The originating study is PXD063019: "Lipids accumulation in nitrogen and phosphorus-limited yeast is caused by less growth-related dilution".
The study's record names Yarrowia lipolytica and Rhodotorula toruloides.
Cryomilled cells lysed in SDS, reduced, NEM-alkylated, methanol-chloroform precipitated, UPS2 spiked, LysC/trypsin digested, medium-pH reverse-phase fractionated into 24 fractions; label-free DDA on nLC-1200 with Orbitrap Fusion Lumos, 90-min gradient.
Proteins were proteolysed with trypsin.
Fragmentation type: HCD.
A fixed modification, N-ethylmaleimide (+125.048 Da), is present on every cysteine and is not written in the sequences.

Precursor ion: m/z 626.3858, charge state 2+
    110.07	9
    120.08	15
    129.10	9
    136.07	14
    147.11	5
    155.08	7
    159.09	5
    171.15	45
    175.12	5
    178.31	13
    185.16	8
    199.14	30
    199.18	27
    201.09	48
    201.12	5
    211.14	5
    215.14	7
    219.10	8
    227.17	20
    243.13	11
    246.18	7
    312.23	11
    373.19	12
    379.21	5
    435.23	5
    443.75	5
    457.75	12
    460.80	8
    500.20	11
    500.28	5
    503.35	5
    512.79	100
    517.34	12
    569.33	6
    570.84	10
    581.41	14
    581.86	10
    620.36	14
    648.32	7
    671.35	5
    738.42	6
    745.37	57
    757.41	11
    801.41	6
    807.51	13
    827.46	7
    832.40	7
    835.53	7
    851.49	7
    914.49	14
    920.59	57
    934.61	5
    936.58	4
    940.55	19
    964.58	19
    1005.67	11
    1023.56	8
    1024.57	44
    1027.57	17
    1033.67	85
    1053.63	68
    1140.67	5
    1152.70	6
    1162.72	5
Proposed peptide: VVLLRPELLEA
ID confidence: confident
Modifications: none
Molecular formula: C58H102N14O16
Precursor error: -2.2 ppm
Bonds covered: 9 of 10
Neutral mass: 1250.757 Da
Stretches of unproven order: P6-E7
Peak labels:
b9: 1033.67
y9: 1053.63
b8: 920.59
y2-H2O: 201.09
a2: 171.15
b2: 199.14
int(LL-CO): 199.18
int(LL): 227.17
y8: 940.55
b5: 581.41
b7: 807.51
b9²⁺: 517.34
int(EL): 243.13
a9: 1005.67
b3: 312.23
b10²⁺: 581.86
b8²⁺: 460.80
y2: 219.10
y7: 827.46
int(EL-CO): 215.14
y10: 1152.70
b10: 1162.72
y6: 671.35